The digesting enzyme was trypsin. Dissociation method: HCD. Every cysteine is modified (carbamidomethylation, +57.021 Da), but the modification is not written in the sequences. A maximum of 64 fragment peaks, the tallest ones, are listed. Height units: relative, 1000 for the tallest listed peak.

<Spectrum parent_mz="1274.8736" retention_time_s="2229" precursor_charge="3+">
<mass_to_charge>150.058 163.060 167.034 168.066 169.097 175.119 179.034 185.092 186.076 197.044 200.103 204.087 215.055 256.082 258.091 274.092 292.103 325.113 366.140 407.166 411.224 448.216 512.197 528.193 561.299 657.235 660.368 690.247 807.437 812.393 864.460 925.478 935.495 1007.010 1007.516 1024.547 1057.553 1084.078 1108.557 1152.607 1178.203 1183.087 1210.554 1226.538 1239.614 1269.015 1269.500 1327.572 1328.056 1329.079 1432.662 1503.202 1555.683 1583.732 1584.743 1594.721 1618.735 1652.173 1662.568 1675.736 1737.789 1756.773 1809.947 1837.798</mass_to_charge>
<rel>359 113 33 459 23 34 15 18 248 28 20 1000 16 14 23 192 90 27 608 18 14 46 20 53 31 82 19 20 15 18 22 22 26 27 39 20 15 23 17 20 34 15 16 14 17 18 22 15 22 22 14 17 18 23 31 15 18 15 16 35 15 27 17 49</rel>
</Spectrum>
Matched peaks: 411.224 is y3, 812.393 is y6, 925.478 is y7, 1024.547 is y8, 1152.607 is y9, 1007.516 is y8-NH3, 168.066 is ox HexNAc-2H2O, 186.076 is ox HexNAc-H2O, 204.087 is ox HexNAc, 366.140 is ox HexHexNAc, 512.197 is ox HexHexNAcFuc, 528.193 is ox Hex2HexNAc, 1007.010 is Y1²⁺, 1108.557 is Y2²⁺, 1809.947 is Y0
Ranked matches:
- LNDTTLQVLNTWYTK carrying about 2011 Da of N-glycan of unsettled composition, taking the precursor as the M+2 isotope peak	0.90
Neutral mass: 3821.599 Da